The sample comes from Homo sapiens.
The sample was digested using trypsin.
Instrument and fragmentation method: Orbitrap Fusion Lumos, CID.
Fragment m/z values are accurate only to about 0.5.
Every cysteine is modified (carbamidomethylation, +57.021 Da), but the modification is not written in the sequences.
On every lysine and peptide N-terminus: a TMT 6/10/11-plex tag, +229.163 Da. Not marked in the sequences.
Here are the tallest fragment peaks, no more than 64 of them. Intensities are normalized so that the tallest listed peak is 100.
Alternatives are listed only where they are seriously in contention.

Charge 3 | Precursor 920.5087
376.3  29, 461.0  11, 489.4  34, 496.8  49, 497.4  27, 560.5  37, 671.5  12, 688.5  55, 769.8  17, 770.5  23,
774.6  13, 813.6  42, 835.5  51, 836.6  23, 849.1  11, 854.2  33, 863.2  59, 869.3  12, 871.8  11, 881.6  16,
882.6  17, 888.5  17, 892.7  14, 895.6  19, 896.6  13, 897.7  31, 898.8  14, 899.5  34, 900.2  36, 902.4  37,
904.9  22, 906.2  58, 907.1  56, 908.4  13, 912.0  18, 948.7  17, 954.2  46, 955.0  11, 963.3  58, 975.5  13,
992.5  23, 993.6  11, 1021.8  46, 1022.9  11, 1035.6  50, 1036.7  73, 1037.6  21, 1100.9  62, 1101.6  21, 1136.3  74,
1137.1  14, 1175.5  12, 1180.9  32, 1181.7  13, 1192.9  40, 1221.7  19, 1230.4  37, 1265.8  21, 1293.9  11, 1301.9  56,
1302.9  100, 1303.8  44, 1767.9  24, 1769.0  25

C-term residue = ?
Lysine, written K.

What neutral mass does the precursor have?
2758.504 Da, obtained as 3 × (m/z − 1.00728).

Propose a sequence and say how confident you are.
1. AVTGYRDPYTGQSVSLFQALK (99%)

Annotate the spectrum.
| m/z | ion |
|---|---|
| 376.3 | y1 |
| 489.4 | y2 |
| 560.5 | y3 |
| 688.5 | y4 |
| 835.5 | y5 |
| 948.7 | y6 |
| 1035.6 | y7 |
| 1221.7 | y9 |
| 1767.9 | y14 |
| 1180.9 | y19^2+ |
| 1230.4 | y20^2+ |
| 992.5 | b7 |
| 496.8 | b7^2+ |
| 769.8 | b12^2+ |
| 813.6 | b13^2+ |
| 863.2 | b14^2+ |
| 963.3 | b16^2+ |
| 1036.7 | b17^2+ |
| 1100.9 | b18^2+ |
| 1136.3 | b19^2+ |
| 1192.9 | b20^2+ |
| 671.5 | y4-NH3 |
| 975.5 | b7-NH3 |
| 854.2 | b14-H2O^2+ |
| 897.7 | b15-H2O^2+ |
| 954.2 | b16-H2O^2+ |
| 836.6 | y5 iso1 |
| 993.6 | b7 iso1 |
| 1769.0 | y14 iso1 |

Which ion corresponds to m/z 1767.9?
Assignment for m/z 1767.9: y14, i.e. the last 14 residues (PYTGQSVSLFQALK), charge 1+.

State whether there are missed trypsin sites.
1 missed, following R6.

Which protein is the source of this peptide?
Plectin (PLEC, Q15149), residues 3238 to 3258.